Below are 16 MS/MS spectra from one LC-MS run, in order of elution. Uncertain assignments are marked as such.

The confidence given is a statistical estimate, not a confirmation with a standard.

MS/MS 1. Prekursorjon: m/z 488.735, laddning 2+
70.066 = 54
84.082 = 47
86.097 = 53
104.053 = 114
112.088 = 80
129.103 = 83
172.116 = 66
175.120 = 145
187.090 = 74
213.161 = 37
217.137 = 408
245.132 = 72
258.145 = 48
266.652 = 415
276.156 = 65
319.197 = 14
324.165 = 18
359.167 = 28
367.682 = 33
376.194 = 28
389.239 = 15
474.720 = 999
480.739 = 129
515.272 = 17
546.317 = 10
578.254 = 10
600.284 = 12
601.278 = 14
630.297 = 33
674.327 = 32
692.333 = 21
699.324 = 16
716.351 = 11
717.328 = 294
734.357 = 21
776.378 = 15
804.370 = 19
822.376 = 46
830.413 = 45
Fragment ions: nothing assigned
Candidate: unknown
Precursor neutral mass: 975.455 Da

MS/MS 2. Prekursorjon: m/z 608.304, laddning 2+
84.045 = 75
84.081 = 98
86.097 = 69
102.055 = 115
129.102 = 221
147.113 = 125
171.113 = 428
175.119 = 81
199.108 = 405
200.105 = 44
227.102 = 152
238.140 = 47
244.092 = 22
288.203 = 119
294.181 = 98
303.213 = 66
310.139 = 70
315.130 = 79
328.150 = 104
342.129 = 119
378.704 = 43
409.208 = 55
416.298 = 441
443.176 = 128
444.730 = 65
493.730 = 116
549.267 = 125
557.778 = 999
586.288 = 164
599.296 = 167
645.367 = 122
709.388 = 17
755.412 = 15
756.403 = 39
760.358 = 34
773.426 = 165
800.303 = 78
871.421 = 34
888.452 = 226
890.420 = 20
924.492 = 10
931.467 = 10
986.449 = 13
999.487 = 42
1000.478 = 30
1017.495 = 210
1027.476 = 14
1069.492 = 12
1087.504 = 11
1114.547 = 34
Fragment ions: imm(E-H2O) = 84.045, imm(K-NH3) = 84.081, imm(L/I) = 86.097, imm(E) = 102.055, y1-H2O = 129.102, y1 = 147.113, a2 = 171.113, b2 = 199.108, internal PE = 227.102, internal DQ = 244.092, y2 = 303.213, b3-H2O = 310.139, b3 = 328.150, internal PED = 342.129, y6-NH3++ = 378.704, y3 = 416.298, b4 = 443.176, y7++ = 444.730, y9-NH3++ = 549.267, y9++ = 557.778, prec-H2O++ = 599.296, y5 = 645.367, y6-H2O = 755.412, y6-NH3 = 756.403, y6 = 773.426, b7 = 800.303, y7-NH3 = 871.421, y7 = 888.452, y8-H2O = 999.487, y8 = 1017.495, b9 = 1069.492, y9 = 1114.547
Candidate: TPEDQNDLRK, probability 0.99
Protein: Splicing factor 1 (Sf1, Q64213); Precursor neutral mass: 1214.593 Da; Specificity: one end was not made by the enzyme

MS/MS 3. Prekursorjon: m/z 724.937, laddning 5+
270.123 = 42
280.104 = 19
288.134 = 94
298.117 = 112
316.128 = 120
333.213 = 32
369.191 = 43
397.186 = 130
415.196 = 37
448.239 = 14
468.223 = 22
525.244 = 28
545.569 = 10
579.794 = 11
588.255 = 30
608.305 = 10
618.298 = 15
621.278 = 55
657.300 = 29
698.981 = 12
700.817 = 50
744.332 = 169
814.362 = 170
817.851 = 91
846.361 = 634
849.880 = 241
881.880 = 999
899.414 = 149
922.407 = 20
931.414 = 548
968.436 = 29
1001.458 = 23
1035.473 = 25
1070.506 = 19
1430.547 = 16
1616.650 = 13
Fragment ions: b10-H2O++ = 618.298, y10++ = 657.300, y11++ = 700.817, y12++ = 744.332, b7 = 968.436
Candidate: QKWFQCFDGITSILFMVSSSEYDQVLM[Oxidation]EDR picked at isotope +2, probability 0.20; QKWFQCFDGITSILFM[Oxidation]VSSSEYDQVLMEDR picked at isotope +2, probability 0.10
The doubt is over which residue is modified.
Precursor neutral mass: 3619.649 Da (M+2 peak)

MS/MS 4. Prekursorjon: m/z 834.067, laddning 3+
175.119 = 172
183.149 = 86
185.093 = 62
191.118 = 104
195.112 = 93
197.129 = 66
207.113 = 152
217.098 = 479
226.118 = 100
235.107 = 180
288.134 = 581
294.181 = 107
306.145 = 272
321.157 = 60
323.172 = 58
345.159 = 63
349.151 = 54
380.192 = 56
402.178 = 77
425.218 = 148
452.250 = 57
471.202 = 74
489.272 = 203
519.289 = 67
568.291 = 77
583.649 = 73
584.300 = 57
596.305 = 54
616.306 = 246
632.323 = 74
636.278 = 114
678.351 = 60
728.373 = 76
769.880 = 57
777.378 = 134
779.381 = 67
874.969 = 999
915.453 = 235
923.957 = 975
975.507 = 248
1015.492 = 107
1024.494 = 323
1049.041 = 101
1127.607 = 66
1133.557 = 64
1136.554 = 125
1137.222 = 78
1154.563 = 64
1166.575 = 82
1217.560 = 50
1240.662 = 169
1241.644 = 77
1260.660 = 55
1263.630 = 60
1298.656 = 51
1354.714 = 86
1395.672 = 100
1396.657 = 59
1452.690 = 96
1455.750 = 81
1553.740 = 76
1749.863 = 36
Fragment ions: internal SP = 185.093, internal PP = 195.112, internal PV = 197.129, a2 = 207.113, b2-H2O = 217.098, b2 = 235.107, b3-H2O = 288.134, internal PPV = 294.181, b3 = 306.145, internal FGGS = 349.151, internal PPVTG = 452.250, y5 = 489.272, b7-H2O = 636.278, y16-H3PO4++ = 728.373, y16++ = 777.378, y19-H3PO4++ = 874.969, y19-NH3++ = 915.453, y19++ = 923.957, y22-H3PO4++ = 975.507, y22-H2O++ = 1015.492, y22++ = 1024.494, y23-H3PO4++ = 1049.041, y24++ = 1133.557, y11-H2O = 1136.554, y11 = 1154.563, y15-H3PO4 = 1354.714, y14 = 1395.672, y15 = 1452.690, y16-H3PO4 = 1455.750, y16 = 1553.740, y18 = 1749.863
Candidate: FSAFGGSPPVTGPGSASALRS[Phospho]PTSGK, probability 0.70; FSAFGGSPPVTGPGSAS[Phospho]ALRSPTSGK, probability 0.15
The doubt is over which residue is modified.
Protein: DNA-directed RNA polymerase I subunit RPA34 (Polr1g, Q76KJ5); Precursor neutral mass: 2499.179 Da

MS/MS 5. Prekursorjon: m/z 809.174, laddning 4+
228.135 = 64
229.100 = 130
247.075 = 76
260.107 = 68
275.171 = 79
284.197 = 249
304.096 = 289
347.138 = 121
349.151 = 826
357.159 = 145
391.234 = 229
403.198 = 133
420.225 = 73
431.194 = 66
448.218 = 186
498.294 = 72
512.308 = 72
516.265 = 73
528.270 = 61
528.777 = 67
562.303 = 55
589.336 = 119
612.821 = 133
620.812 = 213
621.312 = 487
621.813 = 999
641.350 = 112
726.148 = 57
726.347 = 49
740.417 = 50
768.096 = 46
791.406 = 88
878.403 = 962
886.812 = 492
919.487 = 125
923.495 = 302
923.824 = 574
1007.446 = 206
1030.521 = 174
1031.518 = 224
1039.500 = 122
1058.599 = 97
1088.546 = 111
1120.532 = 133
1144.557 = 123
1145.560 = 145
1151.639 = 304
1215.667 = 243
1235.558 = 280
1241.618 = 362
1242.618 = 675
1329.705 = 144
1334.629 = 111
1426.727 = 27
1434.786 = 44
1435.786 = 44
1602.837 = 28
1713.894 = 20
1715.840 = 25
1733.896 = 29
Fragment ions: b3 = 349.151, internal QPM = 357.159, y3 = 391.234, a4 = 420.225, b4-NH3 = 431.194, b4 = 448.218, y9++ = 528.777, y5 = 589.336, y11++ = 612.821, y21+++ = 768.096, y24+++ = 886.812, y8 = 919.487, y19++ = 1058.599, y21++ = 1151.639, y22++ = 1215.667, y24++ = 1329.705, y13 = 1426.727
Candidate: SNFVQPMQGEVIR[Methyl]PPLTTPAHTTQPTPFK, probability 0.35
Precursor neutral mass: 3232.667 Da

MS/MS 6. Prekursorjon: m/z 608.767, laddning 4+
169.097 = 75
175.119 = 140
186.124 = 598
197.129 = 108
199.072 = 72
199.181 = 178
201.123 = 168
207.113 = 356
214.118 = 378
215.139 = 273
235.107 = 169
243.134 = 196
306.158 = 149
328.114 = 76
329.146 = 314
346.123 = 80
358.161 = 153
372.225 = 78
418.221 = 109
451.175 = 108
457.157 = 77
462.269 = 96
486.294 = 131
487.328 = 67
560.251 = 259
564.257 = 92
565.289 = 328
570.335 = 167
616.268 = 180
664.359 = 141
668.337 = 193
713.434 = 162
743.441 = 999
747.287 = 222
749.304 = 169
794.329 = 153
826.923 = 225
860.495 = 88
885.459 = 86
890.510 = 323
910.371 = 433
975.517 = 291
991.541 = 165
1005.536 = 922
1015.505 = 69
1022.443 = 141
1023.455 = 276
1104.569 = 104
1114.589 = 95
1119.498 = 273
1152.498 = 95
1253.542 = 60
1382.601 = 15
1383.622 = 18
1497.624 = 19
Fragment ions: nothing assigned
Candidate: no reliable match
Precursor neutral mass: 2431.039 Da

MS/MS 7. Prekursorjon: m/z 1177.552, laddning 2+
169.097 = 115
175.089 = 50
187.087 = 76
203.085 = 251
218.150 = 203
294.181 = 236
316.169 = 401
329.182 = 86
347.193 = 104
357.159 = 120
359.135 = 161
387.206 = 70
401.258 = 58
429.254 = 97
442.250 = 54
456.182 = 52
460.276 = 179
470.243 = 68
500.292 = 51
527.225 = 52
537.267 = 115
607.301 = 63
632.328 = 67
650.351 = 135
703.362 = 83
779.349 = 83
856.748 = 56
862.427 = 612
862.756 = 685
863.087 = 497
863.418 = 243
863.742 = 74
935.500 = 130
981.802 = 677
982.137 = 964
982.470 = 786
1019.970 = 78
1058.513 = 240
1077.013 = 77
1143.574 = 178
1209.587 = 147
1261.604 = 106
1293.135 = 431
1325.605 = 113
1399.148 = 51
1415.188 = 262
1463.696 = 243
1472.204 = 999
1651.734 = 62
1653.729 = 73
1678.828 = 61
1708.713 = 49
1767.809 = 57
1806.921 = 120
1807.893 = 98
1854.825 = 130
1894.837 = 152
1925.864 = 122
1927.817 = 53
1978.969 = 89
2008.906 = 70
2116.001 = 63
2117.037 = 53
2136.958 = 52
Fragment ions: y2 = 218.150, y3-H2O = 329.182, y3 = 347.193, y4 = 460.276, y6 = 632.328, y7 = 703.362, b15 = 1651.734, b18 = 1894.837, b20 = 2136.958
Candidate: M[Oxidation]ALLASNSCFIRCNE[Dehydrated]AGDIEAK, probability 0.15; M[Oxidation]ALLASNS[Dehydrated]CFIRCNEAGDIEAK, probability 0.10; M[Oxidation]ALLAS[Dehydrated]NSCFIRCNEAGDIEAK, probability 0.10
The doubt is over which residue is modified.
Precursor neutral mass: 2353.089 Da

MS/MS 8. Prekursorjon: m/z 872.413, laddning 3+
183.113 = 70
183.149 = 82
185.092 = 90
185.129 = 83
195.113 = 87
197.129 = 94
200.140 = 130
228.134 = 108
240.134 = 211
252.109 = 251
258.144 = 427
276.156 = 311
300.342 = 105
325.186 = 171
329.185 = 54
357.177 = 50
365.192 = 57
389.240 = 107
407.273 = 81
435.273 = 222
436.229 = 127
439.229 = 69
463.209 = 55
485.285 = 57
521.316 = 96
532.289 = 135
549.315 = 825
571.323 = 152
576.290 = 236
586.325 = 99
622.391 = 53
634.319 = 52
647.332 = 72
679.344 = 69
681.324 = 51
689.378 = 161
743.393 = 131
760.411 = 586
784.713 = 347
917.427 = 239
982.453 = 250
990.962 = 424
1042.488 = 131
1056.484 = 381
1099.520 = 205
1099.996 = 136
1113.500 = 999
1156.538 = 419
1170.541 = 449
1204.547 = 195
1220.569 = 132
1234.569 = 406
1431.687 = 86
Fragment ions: y2-H2O = 258.144, y2 = 276.156, internal DLQ = 357.177, y3 = 389.240, y5 = 634.319, y19+++ = 784.713, b15++ = 917.427, b16-NH3++ = 982.453, b16++ = 990.962, b17++ = 1056.484, b18++ = 1113.500, b10 = 1204.547, b20++ = 1234.569
Candidate: FDLQNPSRMDRNVEMFMNIEK picked at isotope +1, probability 0.90
Protein: SWI/SNF complex subunit SMARCC1 (Smarcc1, P97496); Precursor neutral mass: 2614.217 Da (M+1 peak)

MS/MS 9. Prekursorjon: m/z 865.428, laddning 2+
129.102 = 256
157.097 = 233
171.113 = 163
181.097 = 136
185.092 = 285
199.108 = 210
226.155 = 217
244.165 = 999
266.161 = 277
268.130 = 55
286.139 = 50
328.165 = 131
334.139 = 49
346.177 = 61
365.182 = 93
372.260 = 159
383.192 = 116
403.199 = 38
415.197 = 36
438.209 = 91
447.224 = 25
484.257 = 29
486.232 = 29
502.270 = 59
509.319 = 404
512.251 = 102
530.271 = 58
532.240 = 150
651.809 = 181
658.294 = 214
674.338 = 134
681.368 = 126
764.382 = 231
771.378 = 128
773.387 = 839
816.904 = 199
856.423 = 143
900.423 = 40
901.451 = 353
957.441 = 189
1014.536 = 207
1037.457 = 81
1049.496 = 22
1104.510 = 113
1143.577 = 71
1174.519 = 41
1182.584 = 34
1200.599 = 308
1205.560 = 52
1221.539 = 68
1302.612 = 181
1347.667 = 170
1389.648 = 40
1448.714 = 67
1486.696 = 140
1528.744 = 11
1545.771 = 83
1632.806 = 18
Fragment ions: y1-H2O = 129.102, a2 = 157.097, internal LG = 171.113, internal PT-H2O = 181.097, b2 = 185.092, internal PT = 199.108, y2-H2O = 226.155, y2 = 244.165, internal HK = 266.161, internal SPT-H2O = 268.130, internal SPT = 286.139, internal PTF-H2O = 328.165, internal FGE = 334.139, internal PTF = 346.177, b4-H2O = 365.182, y3 = 372.260, b4 = 383.192, internal PTFG = 403.199, internal GDHK = 438.209, internal FGEL = 447.224, y4 = 509.319, b5-H2O = 512.251, internal PTFGE = 532.240, y12++ = 674.338, y6 = 681.368, y14-H2O++ = 764.382, y14++ = 773.387, y15++ = 816.904, prec-H2O++ = 856.423, y8 = 901.451, y9 = 1014.536, b10 = 1049.496, y10 = 1143.577, y11-H2O = 1182.584, y11 = 1200.599, b12 = 1221.539, y12 = 1347.667, y13 = 1448.714, b14 = 1486.696, y14-NH3 = 1528.744, y14 = 1545.771, y15 = 1632.806
Candidate: PSPTFGELGYGDHKPK, probability 0.99
Protein: Protein RCC2 (Rcc2, Q8BK67); Precursor neutral mass: 1728.841 Da; Specificity: one end was not made by the enzyme

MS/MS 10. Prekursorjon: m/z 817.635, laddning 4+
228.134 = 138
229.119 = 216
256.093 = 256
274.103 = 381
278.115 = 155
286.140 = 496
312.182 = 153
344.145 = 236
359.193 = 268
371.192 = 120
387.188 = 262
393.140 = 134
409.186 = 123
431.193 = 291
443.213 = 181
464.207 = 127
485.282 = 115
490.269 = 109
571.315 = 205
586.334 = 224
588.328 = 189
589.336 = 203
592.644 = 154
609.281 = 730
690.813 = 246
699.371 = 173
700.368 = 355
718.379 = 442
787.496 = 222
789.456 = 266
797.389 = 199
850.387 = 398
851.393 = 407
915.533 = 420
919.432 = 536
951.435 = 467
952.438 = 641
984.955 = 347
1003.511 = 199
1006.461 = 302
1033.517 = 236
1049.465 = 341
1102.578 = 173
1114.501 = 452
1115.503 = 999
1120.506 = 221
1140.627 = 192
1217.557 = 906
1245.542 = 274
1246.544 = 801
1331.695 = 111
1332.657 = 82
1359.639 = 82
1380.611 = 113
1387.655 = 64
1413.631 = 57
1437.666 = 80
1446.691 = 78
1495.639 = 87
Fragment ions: b7 = 699.371, b7 isotope = 700.368, y6 = 789.456, y13++ = 797.389, y15++ = 919.432, y16++ = 984.955, y8 = 1033.517, y17++ = 1049.465, y11 = 1331.695, y12 = 1446.691
Candidate: SLLQDAAIEEVEMEDFDANIEDQKEEKK picked at isotope +1, probability 0.90
Protein: YLP motif-containing protein 1 (Ylpm1, Q9R0I7); Precursor neutral mass: 3266.511 Da (M+1 peak)

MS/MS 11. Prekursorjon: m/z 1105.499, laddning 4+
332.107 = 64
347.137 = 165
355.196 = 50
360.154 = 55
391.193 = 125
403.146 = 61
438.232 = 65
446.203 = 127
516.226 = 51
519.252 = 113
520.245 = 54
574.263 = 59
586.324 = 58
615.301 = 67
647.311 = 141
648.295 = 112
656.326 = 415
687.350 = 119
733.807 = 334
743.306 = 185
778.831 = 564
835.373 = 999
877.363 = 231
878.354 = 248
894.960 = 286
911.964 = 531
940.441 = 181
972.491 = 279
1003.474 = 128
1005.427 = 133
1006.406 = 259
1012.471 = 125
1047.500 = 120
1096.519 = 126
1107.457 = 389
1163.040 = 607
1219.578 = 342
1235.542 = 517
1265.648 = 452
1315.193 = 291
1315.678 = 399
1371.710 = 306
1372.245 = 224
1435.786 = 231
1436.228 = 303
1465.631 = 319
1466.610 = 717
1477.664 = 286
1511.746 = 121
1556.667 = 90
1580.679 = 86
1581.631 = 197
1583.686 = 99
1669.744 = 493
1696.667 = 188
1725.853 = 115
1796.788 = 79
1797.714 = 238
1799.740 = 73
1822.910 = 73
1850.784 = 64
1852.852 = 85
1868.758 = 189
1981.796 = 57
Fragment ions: internal TDD = 332.107, internal PLGS = 355.196, internal PDF = 360.154, y3 = 391.193, internal ATDD = 403.146, y4 = 519.252, y5 = 647.311, y12++ = 733.807, b13++ = 743.306, b14++ = 778.831, b15++ = 835.373, y7 = 877.363, b17++ = 940.441, b19-H2O++ = 1003.474, y8 = 1006.406, b19++ = 1012.471, b21-H2O++ = 1096.519, y9 = 1107.457, b22++ = 1163.040, b23++ = 1219.578, y12 = 1466.610, b14 = 1556.667, y13 = 1581.631, b15 = 1669.744, y14 = 1696.667, y15 = 1797.714, y16 = 1868.758
Candidate: MHQYRAPGEQDGDALPLGSSVDILATDDPDFTQ[Deamidated]DDQQDTR, probability 0.60; MHQYRAPGEQDGDALPLGSSVDILATDDPDFTQDDQ[Deamidated]QDTR, probability 0.20; MHQYRAPGEQDGDALPLGSSVDILATDDPDFTQDDQQ[Deamidated]DTR, probability 0.05
The doubt is over which residue is modified.
Protein: DNA replication licensing factor MCM3 (Mcm3, P25206); Precursor neutral mass: 4417.967 Da

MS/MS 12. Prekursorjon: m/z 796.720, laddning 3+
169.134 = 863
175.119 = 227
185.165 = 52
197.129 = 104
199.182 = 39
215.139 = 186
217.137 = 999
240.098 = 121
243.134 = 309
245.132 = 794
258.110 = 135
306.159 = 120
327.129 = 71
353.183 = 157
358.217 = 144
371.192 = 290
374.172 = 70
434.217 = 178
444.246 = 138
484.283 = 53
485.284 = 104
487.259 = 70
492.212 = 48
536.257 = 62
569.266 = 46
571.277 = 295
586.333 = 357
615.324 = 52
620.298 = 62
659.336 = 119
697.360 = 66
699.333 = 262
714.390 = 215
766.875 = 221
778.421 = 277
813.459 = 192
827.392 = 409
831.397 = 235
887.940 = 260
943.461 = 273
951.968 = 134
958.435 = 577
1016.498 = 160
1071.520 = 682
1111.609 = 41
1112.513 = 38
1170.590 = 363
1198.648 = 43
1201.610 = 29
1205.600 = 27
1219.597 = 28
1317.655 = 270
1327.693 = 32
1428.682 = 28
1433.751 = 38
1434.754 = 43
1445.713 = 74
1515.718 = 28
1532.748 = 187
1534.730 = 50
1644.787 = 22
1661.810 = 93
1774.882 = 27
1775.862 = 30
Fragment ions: nothing assigned
Candidate: none found
Precursor neutral mass: 2387.138 Da

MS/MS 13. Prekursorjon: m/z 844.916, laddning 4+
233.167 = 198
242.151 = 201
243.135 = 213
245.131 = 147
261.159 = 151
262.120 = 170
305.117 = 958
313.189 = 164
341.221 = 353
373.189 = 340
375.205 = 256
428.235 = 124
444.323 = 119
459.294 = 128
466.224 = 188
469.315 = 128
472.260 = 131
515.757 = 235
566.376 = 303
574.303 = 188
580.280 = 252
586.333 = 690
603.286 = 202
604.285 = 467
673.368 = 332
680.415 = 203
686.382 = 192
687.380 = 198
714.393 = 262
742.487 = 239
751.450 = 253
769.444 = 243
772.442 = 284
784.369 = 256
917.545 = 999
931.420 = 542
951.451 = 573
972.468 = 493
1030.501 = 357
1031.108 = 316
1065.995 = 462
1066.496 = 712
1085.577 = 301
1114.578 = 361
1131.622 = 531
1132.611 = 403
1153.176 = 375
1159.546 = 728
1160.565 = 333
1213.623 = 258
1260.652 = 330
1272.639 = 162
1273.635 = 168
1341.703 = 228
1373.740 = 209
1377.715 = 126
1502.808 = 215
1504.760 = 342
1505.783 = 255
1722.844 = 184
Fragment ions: b3 = 242.151, y3 = 341.221, y4 = 469.315, y5 = 566.376, b6 = 574.303, b7 = 673.368, y6 = 680.415, y7 = 751.450, b8 = 772.442, y18++ = 1065.995, y18++ isotope = 1066.496, b12-H2O = 1114.578, y10 = 1213.623, y11 = 1341.703, y12 = 1504.760, y14 = 1722.844
Candidate: VAAQGFVVGAMTLGMGYSMYQEFWANPKPKP picked at isotope +1, probability 0.90
Protein: HIG1 domain family member 1A, mitochondrial (Higd1a, Q9JLR9); Precursor neutral mass: 3375.635 Da (M+1 peak)

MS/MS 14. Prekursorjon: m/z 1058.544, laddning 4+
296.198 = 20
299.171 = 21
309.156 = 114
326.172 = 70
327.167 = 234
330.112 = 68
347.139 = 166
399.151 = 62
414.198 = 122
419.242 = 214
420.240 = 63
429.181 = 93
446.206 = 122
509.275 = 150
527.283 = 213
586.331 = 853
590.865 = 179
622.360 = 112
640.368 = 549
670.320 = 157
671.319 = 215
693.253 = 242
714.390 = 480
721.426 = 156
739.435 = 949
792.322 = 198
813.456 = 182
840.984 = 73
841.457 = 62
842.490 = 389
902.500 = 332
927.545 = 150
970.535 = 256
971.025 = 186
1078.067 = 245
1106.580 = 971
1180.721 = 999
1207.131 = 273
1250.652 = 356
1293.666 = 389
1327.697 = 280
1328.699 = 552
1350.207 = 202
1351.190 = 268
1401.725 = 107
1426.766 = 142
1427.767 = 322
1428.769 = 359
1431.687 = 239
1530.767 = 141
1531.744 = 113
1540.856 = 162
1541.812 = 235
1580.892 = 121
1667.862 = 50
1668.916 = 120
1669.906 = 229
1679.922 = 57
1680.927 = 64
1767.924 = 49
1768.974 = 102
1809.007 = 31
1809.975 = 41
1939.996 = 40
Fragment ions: a3 = 299.171, b3-H2O = 309.156, internal PEV = 326.172, b3 = 327.167, internal SQM = 347.139, internal DGPE = 399.151, b4 = 414.198, y3 = 419.242, b5-H2O = 509.275, b5 = 527.283, y11++ = 590.865, b6-H2O = 622.360, b6 = 640.368, b7-H2O = 721.426, b7 = 739.435, y8 = 842.490, b8 = 902.500, y20++ = 1078.067, y21++ = 1106.580, y11 = 1180.721, y25++ = 1293.666, y26++ = 1350.207, b13 = 1431.687, b14 = 1530.767, y15 = 1580.892, y17 = 1809.007
Candidate: PTQSLLVYMDGPEVLSSSLGSQMEVDDAVPIKGPVAVPFR picked at isotope +2, probability 0.90
Protein: Zinc finger protein 217 (Zfp217, Q3U0X6); Precursor neutral mass: 4230.147 Da (M+2 peak)

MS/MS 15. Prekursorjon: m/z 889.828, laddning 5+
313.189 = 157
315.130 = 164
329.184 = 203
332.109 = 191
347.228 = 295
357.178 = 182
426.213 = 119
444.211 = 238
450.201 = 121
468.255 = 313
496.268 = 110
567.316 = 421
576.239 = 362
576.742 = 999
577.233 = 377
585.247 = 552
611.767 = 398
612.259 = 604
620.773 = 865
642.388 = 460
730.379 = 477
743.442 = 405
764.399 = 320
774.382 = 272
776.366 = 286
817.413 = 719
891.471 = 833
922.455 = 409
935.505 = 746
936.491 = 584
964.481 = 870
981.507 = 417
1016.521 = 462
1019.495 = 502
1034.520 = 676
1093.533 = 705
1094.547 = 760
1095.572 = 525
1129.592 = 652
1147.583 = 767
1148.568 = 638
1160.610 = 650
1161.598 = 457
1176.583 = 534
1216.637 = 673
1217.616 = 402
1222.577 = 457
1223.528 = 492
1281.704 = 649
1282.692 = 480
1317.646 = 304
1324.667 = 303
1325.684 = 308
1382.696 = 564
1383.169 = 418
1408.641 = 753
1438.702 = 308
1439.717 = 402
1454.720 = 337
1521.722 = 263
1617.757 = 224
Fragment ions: internal QDA = 315.130, internal ISQ = 329.184, internal DSE = 332.109, internal QLD = 357.178, internal SQLD = 444.211, y4 = 450.201, y8++ = 468.255, b10-H2O++ = 576.239, b10-NH3++ = 576.742, b10++ = 585.247, b11-H2O++ = 611.767, b11-NH3++ = 612.259, b11++ = 620.773, y8 = 935.505, y19++ = 1094.547, y21++ = 1216.637, b11-NH3 = 1223.528, y23++ = 1324.667, y25++ = 1438.702, y13 = 1454.720, y14 = 1617.757
Candidate: QYSHHSSVQDAISQLDSELMDITKLYGEFADPFKLAECK picked at isotope +1, probability 0.90
Protein: Nuclear pore complex protein Nup155 (Nup155, Q99P88); Precursor neutral mass: 4444.104 Da (M+1 peak)

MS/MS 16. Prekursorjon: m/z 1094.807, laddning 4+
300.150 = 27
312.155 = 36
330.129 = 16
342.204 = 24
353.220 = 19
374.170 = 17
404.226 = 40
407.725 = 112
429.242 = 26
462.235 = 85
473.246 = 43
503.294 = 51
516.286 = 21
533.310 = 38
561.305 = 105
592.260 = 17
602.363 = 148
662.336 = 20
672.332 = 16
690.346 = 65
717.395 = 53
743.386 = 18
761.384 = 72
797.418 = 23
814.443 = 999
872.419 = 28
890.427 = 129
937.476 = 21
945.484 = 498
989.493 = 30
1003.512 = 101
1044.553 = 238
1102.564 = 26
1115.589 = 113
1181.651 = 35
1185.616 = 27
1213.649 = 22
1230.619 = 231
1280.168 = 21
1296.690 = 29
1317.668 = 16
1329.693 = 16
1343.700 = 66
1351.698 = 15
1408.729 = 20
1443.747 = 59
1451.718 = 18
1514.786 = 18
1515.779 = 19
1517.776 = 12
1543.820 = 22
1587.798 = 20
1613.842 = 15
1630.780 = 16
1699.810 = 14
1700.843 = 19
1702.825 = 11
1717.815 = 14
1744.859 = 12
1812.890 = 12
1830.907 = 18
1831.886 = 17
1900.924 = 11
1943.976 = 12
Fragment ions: internal PDV = 312.155, internal EAE = 330.129, internal LID = 342.204, y3 = 404.226, y7++ = 407.725, b4 = 462.235, y8++ = 473.246, y4 = 503.294, a5 = 533.310, b5 = 561.305, y5 = 602.363, b6-H2O = 672.332, b6 = 690.346, y6 = 717.395, b7 = 761.384, y7-NH3 = 797.418, y7 = 814.443, b8-H2O = 872.419, b8 = 890.427, y8 = 945.484, b9 = 1003.512, y9 = 1044.553, y10 = 1115.589, b11-H2O = 1185.616, y11 = 1230.619, b12 = 1317.668, y12 = 1343.700, b27-H2O++ = 1451.718, y14 = 1543.820
Candidate: GLQYVEAEISINEDGTVFDGRPIESLSLIDAVMPDVVQTR, probability 0.90
Precursor neutral mass: 4375.199 Da

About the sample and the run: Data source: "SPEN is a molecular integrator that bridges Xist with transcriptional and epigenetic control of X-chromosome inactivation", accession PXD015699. Organism of origin: Mus musculus. Sample conditions: material: nuclear extract; extract: GFP-trap immunoprecipitate. Enzyme used for proteolysis: trypsin. MS2 spectra: HCD, acquired on Q Exactive HF-X.